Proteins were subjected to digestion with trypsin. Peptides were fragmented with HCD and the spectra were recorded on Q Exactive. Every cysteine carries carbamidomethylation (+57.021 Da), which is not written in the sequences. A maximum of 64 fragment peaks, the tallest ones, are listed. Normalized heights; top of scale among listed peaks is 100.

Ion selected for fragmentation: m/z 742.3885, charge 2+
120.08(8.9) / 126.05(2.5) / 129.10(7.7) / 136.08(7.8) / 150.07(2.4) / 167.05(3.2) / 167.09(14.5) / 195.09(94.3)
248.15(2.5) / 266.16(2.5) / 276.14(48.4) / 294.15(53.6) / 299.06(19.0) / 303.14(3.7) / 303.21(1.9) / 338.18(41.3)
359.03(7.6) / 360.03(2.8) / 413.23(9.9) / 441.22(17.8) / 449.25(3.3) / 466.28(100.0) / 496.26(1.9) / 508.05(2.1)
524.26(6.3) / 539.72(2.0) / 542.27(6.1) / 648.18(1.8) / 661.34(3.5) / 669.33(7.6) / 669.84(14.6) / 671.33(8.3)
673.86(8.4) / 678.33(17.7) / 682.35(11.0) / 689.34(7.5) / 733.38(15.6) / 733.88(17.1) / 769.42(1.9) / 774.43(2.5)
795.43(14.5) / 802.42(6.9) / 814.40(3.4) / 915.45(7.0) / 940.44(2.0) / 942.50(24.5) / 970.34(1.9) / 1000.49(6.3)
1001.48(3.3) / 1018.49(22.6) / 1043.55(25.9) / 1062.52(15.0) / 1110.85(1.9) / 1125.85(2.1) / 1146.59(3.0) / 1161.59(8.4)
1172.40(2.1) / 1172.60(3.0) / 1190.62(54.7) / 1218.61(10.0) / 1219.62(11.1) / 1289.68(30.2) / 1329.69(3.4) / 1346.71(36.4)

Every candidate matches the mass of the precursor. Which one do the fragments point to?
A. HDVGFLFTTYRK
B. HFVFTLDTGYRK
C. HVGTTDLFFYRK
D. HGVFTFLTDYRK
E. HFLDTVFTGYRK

Option D.

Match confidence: high, 99%
Annotation: y3 (466.28); b2 (195.09); y9 (1190.62); b3 (294.15); b3-H2O (276.14); y11 (1346.71); y10 (1289.68); y8 (1043.55); y7 (942.50); b9 (1018.49); b4 (441.22); precursor-NH3++ (733.88); precursor-H2O++ (733.38); y6 (795.43); a2 (167.09); y5 (682.35); a4 (413.23); imm(F) (120.08); y11++ (673.86); b6-H2O (671.33); imm(Y) (136.08); y1-H2O (129.10); b11++ (669.33); b6 (689.34); b7 (802.42); b5-H2O (524.26); b9-H2O (1000.49); b5 (542.27); a6 (661.34); y3-NH3 (449.25); y9-H2O (1172.60); a7 (774.43); a3 (266.16); y2 (303.21)